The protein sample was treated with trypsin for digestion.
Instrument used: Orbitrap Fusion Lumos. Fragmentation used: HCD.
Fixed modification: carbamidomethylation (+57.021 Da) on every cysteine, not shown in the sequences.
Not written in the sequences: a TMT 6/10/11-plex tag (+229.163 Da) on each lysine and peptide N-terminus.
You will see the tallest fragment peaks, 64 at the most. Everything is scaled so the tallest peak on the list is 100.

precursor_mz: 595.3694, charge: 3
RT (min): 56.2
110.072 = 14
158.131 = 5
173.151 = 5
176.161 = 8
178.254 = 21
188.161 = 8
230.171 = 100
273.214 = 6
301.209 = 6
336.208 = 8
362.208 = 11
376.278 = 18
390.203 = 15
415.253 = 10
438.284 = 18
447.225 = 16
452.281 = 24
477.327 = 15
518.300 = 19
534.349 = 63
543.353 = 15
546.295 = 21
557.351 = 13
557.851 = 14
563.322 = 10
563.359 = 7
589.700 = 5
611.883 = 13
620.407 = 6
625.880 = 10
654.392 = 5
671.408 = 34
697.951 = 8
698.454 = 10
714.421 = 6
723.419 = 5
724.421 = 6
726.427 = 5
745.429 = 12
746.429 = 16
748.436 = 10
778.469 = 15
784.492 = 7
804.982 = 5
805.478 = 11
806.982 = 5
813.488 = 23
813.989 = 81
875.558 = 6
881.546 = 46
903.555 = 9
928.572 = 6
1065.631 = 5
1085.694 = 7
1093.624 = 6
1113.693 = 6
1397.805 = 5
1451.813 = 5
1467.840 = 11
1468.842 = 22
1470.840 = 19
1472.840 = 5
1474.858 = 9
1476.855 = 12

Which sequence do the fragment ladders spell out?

Precursor neutral mass is 1783.086 Da (m/z 595.3694, charge state 3+).

y ions in order from the C-terminus, measured from water plus a proton (19.018):
y1 376.278: +357.260 = K(+229.16)
y2 477.327: +101.049 = T
y3 534.349: +57.022 = G
y4 671.408: +137.059 = H
y5 784.492: +113.084 = L/I
y6 881.546: +97.054 = P
Last y ion to whole peptide (MH+): 902.55 = an unassigned stretch

Starting from a proton (1.007), the b series reads from the N-terminus:
b1 390.203: +389.196 = C(+57.02) with the terminal +229.16
b2 447.225: +57.022 = G
b3 546.295: +99.070 = V
b4 903.555: +357.260 = K(+229.16)
b6 1113.693: +210.138 = possibly L/I + P (order not shown)

The peptide comes out as CGVKPLHGTK, calculated mass 1783.075 Da. These steps cannot tell L from I.

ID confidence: near certain
Explained peaks: 110.072 (Imm-H); 230.171 (cleaved tag); 336.208 (y4^2+); 362.208 (a1); 376.278 (y1); 390.203 (b1); 447.225 (b2); 452.281 (b4^2+); 477.327 (y2); 518.300 (a3); 534.349 (y3); 546.295 (b3); 557.351 (b6^2+); 557.851 (b6^2+ 13C); 589.700 (precursor-NH3^3+); 625.880 (b7^2+); 654.392 (b8^2+); 671.408 (y4); 697.951 (y9^2+); 698.454 (y9^2+ 13C); 784.492 (y5); 875.558 (a4); 881.546 (y6); 903.555 (b4); 1085.694 (a6); 1113.693 (b6)